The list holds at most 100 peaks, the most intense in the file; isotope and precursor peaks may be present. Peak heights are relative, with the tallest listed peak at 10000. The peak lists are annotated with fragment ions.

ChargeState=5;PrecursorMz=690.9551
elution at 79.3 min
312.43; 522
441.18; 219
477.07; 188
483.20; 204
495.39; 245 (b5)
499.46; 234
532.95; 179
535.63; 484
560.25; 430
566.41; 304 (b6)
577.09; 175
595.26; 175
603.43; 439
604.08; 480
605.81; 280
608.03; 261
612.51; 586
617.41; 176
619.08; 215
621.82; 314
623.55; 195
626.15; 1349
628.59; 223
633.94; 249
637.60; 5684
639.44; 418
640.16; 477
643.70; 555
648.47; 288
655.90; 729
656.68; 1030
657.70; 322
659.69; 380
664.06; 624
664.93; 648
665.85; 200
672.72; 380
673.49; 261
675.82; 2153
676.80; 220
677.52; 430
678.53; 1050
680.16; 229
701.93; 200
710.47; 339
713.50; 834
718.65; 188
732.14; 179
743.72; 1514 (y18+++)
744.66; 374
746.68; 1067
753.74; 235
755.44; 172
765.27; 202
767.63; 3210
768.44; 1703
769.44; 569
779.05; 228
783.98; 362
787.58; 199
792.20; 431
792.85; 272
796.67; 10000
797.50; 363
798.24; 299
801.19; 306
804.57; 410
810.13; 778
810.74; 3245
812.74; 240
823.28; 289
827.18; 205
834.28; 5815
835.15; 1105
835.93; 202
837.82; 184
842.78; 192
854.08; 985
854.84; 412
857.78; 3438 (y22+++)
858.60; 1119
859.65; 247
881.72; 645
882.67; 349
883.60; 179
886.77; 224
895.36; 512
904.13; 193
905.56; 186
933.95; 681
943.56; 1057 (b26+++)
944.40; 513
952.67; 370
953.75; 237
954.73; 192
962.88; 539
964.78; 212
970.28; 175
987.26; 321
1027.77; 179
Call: IGVPQASDLAAEAVVLHYTDWLHPEDPTHLR (firm, 98%)
Modified residues: none | Theoretical neutral mass: 3449.7368 Da | Mass error: +0.7 ppm | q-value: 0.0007 | Protein match: Acetylcholinesterase (Ache, P21836) | Location: 396-426 | Protein's organism: Mus musculus

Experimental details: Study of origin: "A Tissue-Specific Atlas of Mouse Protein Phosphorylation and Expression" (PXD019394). The sample material stems from Mus musculus. Recorded for this sample: run type: fraction series; material: brain; extract: whole proteome, in-gel tryptic digest; fraction: 6. Digested with trypsin. Instrument = LTQ Orbitrap; fragmentation = CID. MS2 resolution: low (0.5 m/z tolerance).